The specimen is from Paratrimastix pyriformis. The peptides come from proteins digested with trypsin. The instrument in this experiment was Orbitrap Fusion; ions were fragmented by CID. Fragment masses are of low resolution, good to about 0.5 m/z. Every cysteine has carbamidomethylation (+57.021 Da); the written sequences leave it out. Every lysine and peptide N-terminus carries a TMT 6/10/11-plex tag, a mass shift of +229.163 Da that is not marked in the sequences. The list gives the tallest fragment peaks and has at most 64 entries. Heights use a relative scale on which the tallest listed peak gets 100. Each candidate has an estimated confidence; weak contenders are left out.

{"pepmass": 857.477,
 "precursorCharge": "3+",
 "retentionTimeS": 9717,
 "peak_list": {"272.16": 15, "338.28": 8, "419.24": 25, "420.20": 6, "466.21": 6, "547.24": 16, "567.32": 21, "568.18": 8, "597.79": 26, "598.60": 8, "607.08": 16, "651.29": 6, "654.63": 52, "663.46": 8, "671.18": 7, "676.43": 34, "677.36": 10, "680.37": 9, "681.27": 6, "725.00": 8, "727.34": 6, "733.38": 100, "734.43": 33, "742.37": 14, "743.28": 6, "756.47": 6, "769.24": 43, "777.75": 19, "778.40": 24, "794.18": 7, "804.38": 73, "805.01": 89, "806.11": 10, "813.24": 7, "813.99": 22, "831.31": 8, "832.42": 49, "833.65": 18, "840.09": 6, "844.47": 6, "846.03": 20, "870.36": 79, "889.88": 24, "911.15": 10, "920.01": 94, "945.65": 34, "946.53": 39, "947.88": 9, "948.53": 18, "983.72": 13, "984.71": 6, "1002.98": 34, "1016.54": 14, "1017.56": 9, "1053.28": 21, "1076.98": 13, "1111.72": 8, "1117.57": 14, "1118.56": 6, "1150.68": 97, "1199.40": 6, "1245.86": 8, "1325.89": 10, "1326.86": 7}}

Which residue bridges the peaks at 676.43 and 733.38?
Gap of 56.95 observed, consistent with residue mass 57.02 for glycine (G).

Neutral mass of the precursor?
With 1.00728 as the proton mass, (m/z − 1.00728) × 3 = 2569.409 Da.

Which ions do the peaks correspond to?
y2 +PR = 272.16, y3 +F = 419.24, y4 +Q = 547.24, y5 +E = 676.43, y6 +G = 733.38, y7 +V = 832.42, y8 +I = 945.65, y9 +A = 1016.54, y10 +T = 1117.57, y11 +Q = 1245.86, y12++ +L = 680.37, b5 = 742.37, b7 +LQ = 983.72, b8 +Q = 1111.72, b9++ +T = 607.08, b10 +L = 1325.89, b10++ = 663.46, b11++ +Q = 727.34, b12++ +T = 778.40, b14++ +AI = 870.36, b15++ +V = 920.01, b16++ +G = 948.53, b18++ +EQ = 1076.98, b10-H2O++ = 654.63, b12-H2O++ = 769.24, b13-H2O++ = 804.38, y3 isotope = 420.20, y5 isotope = 677.36, y6 isotope = 734.43, b5 isotope = 743.28, b7 isotope = 984.71, y9 isotope = 1017.56, y10 isotope = 1118.56, b10 isotope = 1326.86

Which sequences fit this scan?
EIAQALQQTLQTAIVGEQFPR
Chance of being right: 0.99
Runners-up: none close